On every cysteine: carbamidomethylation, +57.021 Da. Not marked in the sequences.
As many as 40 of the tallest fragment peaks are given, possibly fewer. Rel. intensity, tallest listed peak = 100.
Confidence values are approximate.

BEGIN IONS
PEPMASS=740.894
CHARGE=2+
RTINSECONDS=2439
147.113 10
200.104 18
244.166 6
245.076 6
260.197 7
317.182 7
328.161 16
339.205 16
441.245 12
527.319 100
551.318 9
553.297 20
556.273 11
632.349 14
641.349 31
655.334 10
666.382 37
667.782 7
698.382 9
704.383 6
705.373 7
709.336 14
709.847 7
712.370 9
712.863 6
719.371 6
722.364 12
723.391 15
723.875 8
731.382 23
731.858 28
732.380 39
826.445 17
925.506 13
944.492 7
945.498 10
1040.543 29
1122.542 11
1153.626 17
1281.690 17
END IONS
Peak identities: 147.113 y1 | 200.104 b2 | 260.197 y2 | 328.161 b3 | 441.245 b4 | 551.318 y4 | 556.273 b5 | 632.349 y10-H2O 2+ | 641.349 y10 2+ | 655.334 b6 | 698.382 y5 | 705.373 y11 2+ | 732.380 precursor-NH3 2+ | 826.445 y6 | 925.506 y7 | 1040.543 y8 | 1153.626 y9 | 1281.690 y10
Call: AQQLDVQFYQLK
Reliability: 99%
Calculated monoisotopic mass: 1479.7722 Da
Intensity explained: 44%
Bonds covered: 10 of 11
Order taken from the database: Y9-Q10

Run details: Sample details: run type: standard. Peptide fragmentation: HCD. Sample: chemically synthesised peptides.